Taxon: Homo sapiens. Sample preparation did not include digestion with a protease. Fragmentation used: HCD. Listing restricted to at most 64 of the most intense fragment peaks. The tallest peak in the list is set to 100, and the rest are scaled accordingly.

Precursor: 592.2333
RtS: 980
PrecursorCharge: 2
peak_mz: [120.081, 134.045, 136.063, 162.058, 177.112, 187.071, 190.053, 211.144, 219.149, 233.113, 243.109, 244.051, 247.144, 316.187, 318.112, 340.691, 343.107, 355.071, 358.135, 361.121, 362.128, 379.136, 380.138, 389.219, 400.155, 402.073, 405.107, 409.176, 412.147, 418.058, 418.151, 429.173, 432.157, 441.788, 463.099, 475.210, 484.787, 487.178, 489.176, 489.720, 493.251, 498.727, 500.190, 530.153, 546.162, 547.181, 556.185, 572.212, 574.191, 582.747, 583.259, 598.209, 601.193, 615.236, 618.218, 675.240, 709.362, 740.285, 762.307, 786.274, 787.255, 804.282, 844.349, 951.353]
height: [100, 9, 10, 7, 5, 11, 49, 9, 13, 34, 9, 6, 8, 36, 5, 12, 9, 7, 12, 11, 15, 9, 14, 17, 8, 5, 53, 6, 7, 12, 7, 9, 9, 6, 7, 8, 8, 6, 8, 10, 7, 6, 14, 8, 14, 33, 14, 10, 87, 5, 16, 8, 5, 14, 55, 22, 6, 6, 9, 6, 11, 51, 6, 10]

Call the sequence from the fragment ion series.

The precursor ion at m/z 592.2333 carries charge 2+, so its neutral mass is 1182.452 Da.

b ladder (N-terminus first), start = proton (1.007):
b1 190.053: +189.046 = M(+15.99) with the terminal +42.01
b2 318.112: +128.059 = Q
b3 432.157: +114.045 = N
b4 547.181: +115.024 = D
b5 618.218: +71.037 = A
b6 675.240: +57.022 = G
b7 804.282: +129.042 = E
b8 951.353: +147.071 = F
Mass difference, last b ion to MH+ minus H2O: 214.10 = possibly D + V

Result: (ac)-M(ox)QNDAGEF{214.10}, incomplete where a mass is shown.

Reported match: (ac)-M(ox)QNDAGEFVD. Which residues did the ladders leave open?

The gap of 214.10 is VD, calculated 214.095.
The peptide's calculated mass is 1182.450 Da.

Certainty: 99%
Peak annotations:
| m/z | ion |
|---|---|
| 120.081 | Imm-F |
| 134.045 | y1 |
| 162.058 | a1 |
| 187.071 | internal DA |
| 190.053 | b1 |
| 219.149 | internal FV-CO |
| 233.113 | y2 |
| 243.109 | internal QN |
| 247.144 | internal FV |
| 318.112 | b2 |
| 358.135 | internal QND |
| 429.173 | internal QNDA |
| 432.157 | b3 |
| 530.153 | b4-NH3 |
| 547.181 | b4 |
| 601.193 | b5-NH3 |
| 618.218 | b5 |
| 675.240 | b6 |
| 740.285 | b7-CH4SO |
| 786.274 | b7-H2O |
| 787.255 | b7-NH3 |
| 804.282 | b7 |
| 951.353 | b8 |